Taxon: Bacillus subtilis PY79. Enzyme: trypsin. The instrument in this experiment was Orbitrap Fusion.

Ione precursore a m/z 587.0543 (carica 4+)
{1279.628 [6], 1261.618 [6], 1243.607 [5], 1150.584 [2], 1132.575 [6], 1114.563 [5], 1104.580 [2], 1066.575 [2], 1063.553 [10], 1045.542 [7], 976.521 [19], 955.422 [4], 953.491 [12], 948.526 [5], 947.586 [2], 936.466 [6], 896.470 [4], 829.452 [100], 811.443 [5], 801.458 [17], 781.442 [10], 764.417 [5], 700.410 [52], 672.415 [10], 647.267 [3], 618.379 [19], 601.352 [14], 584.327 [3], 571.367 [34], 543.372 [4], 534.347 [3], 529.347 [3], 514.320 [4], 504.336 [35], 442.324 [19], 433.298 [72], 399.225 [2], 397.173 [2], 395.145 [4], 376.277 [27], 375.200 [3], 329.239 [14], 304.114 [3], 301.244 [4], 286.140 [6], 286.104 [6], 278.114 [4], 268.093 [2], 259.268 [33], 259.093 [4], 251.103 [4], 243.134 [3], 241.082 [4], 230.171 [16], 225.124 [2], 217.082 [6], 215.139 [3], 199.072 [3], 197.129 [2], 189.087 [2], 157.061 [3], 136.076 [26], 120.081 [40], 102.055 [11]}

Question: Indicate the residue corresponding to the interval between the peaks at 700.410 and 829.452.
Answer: Observed 129.042, residue mass 129.043, matched to glutamate (E).

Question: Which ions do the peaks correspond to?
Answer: 102.06 [imm E] | 120.08 [imm F] | 136.08 [imm Y] | 189.09 [internal-SE-28] | 199.07 [internal-SE-18] | 215.14 [internal-LE-28] | 217.08 [internal-SE] | 225.12 [internal-LE-18] | 230.17 [whole tag] | 241.08 [internal-EE-18] | 243.13 [internal-LE] | 259.09 [internal-EE] | 278.11 [internal-YN] | 286.10 [internal-SSE-18] | 286.14 [internal-LGD] | 301.24 [a1] | 304.11 [internal-SSE] | 329.24 [b1] | 376.28 [y1] | 433.30 [y2] | 442.32 [b2] | 504.34 [y3] | 543.37 [a3] | 571.37 [b3] | 601.35 [y4-17] | 618.38 [y4] | 672.42 [a4] | 700.41 [b4] | 764.42 [y5-17] | 781.44 [y5] | 801.46 [a5] | 811.44 [b5-18] | 829.45 [b5] | 896.47 [y6] | 936.47 [y7-17] | 948.53 [a6] | 953.49 [y7] | 976.52 [b6] | 1045.54 [b7-18] | 1063.55 [b7] | 1066.58 [y8] | 1132.58 [b8-18] | 1150.58 [b8] | 1261.62 [b9-18] | 1279.63 [b9]

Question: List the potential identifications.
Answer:
#1 (+229.16)-VLEEEFSSELGDYNAGK(+229.16) - confident, 99%

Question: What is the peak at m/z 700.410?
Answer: The ion b4 gives the peak at m/z 700.410; it corresponds to the first 4 residues (VLEE), charge 1+.

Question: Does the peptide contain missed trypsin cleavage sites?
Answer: None were missed.

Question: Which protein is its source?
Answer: Uncharacterized protein YkzE (ykzE, O31659), residues 21 to 37.